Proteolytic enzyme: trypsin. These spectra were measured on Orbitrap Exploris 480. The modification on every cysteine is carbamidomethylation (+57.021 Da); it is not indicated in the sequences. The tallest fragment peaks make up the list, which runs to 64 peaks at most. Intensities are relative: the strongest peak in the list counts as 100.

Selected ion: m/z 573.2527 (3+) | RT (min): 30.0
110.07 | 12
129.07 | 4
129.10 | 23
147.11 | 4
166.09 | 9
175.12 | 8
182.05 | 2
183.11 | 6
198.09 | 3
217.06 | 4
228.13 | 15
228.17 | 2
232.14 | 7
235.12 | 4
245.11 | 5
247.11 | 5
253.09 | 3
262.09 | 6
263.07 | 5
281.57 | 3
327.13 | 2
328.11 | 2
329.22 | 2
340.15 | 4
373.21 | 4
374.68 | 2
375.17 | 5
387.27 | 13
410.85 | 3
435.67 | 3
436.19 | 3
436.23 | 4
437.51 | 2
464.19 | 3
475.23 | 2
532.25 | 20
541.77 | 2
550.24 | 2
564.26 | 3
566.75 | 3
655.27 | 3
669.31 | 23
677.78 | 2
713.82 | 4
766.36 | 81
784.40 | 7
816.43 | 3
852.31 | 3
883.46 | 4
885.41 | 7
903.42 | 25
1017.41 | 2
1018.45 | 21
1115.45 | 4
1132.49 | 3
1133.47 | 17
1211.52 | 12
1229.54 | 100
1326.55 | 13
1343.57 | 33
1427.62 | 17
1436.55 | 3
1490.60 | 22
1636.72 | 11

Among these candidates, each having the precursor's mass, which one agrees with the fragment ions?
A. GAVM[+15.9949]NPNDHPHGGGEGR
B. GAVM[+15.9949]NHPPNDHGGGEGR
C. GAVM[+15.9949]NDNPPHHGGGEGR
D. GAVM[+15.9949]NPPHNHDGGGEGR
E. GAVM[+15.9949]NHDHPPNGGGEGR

The answer is A. Matched b and y ions: 14 for A, 11 for B, 12 for C, 12 for D and 10 for E.

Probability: 0.99
Annotated peaks: 175.12 y1, 232.14 y2, 475.23 y5, 532.25 y6, 669.31 y7, 766.36 y8, 903.42 y9, 1018.45 y10, 1132.49 y11, 566.75 y11 2+, 1229.54 y12, 129.07 b2, 228.13 b3, 375.17 b4, 374.68 y8-H2O 2+, 885.41 y9-H2O, 1326.55 y13-NH3, 235.12 int. HP, 247.11 int. VM[+15.9949], 253.09 int. DH, 262.09 int. M[+15.9949]N, 327.13 int. PND, 464.19 int. PNDH, 110.07 imm H